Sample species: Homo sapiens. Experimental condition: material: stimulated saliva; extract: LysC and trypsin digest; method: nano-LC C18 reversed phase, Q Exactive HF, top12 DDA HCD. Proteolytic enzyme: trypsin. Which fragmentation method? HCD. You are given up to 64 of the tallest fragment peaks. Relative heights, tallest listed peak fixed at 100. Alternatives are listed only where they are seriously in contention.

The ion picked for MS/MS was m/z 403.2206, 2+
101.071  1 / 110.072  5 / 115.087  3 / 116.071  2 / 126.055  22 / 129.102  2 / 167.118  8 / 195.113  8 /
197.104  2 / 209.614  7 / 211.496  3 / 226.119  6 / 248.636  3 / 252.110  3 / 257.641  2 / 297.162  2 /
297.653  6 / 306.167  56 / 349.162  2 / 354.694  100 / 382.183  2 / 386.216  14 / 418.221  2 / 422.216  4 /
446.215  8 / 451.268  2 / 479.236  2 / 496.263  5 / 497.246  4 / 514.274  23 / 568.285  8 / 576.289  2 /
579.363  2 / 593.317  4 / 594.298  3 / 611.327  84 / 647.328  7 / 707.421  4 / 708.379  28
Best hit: PPPQGGPR
ID confidence: 0.80
Close rivals: PPPQNPR (prob. 0.20)
Peak labels (first sequence): 101.071: imm Q, 167.118: a2+, 195.113: b2+, 226.119: internal PQ, 257.641: y5++, 297.653: y6-NH3++, 306.167: y6++, 354.694: y7++, 386.216: y4+, 497.246: y5-NH3+, 514.274: y5+, 594.298: y6-NH3+, 611.327: y6+, 708.379: y7+